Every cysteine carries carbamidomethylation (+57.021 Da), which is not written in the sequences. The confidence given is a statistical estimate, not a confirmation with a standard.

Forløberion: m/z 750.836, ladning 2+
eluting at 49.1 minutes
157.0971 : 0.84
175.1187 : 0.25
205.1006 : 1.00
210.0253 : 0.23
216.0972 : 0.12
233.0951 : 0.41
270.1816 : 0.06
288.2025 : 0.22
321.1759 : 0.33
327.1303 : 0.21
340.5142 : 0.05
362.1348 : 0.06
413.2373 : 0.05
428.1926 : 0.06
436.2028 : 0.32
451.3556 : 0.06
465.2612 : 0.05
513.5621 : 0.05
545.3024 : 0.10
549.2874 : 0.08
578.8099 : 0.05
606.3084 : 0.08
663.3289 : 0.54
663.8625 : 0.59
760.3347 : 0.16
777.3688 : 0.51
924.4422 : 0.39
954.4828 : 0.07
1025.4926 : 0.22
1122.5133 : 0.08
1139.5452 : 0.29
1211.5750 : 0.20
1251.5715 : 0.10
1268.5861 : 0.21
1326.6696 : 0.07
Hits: {"TMENTFNGGIDSSK": "99%"}
PTMs: none | Formula: C61H97N17O25S | Monoisotopic mass: 1499.6562 Da | Explained intensity: 54% | Cleavages seen: 10 of 13 | Observed mass: 1499.657 Da | Specificity: one end was not made by the enzyme | Stretches of unproven order: T1-M2, S12-K14
Peaks accounted for:
  321.1759 y3
  436.2028 y4
  549.2874 y5
  606.3084 y6
  663.3289 y7
  777.3688 y8
  924.4422 y9
  1025.4926 y10
  1268.5861 y12
  233.0951 b2
  362.1348 b3
  1122.5133 y11-NH3
  205.1006 a2
  216.0972 int(NT)

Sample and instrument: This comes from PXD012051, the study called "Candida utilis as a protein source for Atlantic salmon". Sample from Salmo salar. Digestion protease: trypsin. For these measurements the instrument was Q Exactive.